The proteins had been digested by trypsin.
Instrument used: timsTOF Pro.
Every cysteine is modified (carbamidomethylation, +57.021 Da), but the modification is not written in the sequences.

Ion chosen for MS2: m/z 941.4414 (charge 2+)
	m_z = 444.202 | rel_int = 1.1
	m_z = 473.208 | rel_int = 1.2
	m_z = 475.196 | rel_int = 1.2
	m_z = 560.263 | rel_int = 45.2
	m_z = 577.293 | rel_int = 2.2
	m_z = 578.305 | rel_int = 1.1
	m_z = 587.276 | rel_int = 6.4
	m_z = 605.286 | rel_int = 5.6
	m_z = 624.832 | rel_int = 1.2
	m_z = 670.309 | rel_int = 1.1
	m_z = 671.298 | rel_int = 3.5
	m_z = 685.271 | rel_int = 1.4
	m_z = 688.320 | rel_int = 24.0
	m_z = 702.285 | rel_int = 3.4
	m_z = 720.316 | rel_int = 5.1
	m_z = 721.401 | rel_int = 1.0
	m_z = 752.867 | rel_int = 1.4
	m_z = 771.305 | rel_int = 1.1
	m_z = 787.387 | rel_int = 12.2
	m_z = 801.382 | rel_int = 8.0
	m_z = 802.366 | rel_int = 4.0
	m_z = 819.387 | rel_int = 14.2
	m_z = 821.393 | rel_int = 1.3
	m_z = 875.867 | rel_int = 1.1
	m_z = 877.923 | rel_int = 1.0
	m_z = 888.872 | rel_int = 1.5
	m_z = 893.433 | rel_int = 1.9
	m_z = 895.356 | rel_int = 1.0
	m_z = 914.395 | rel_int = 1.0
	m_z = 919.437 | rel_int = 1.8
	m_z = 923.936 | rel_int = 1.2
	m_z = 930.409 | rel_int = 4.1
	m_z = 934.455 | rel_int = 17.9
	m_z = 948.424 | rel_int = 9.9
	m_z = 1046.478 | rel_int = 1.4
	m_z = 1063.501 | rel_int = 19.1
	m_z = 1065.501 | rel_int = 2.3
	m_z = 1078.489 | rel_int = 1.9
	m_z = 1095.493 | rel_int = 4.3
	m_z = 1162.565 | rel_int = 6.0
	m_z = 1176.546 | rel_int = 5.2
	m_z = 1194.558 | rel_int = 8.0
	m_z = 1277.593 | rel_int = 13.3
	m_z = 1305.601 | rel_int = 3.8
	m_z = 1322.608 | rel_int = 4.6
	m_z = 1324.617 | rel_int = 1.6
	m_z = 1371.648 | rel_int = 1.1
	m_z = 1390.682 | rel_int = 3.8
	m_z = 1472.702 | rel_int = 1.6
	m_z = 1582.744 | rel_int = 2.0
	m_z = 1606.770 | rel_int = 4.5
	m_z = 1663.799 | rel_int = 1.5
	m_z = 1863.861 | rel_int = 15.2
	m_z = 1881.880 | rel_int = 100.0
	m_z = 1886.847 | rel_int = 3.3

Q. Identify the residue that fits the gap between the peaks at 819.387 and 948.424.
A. A difference of 129.037 is observed; it matches glutamate (E), residue mass 129.043.

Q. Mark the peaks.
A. internal TNLD at 444.202, y6 at 560.263, a5 at 577.293, b5-18 at 587.276, b5 at 605.286, y7-18 at 670.309, y7-17 at 671.298, y7 at 688.320, b6 at 720.316, y14(2+) at 752.867, y8 at 787.387, b7-18 at 801.382, b7-17 at 802.366, b7 at 819.387, b8-18 at 930.409, y9 at 934.455, b8 at 948.424, y10-17 at 1046.478, y10 at 1063.501, b9 at 1095.493, y11 at 1162.565, b10-18 at 1176.546, b10 at 1194.558, y12 at 1277.593, b11-17 at 1305.601, b11 at 1322.608, y13 at 1390.682, precursor at 1881.880

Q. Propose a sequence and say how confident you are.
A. EFTNLDVEFVQPGSDGK (confident)

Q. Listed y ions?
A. y6, y7, y8, y9, y10, y11, y12, y13 and y14.

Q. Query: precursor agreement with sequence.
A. The calculated value is m/z 941.4469, and the resulting error is -5.8 ppm.

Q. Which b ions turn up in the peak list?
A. b5, b6, b7, b8, b9, b10 and b11.

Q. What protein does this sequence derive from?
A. D-isomer specific 2-hydroxyacid dehydrogenase NAD-binding domain-containing protein (PDIGIT_LOCUS1772, A0A9W4U5I2), residues 42 to 58.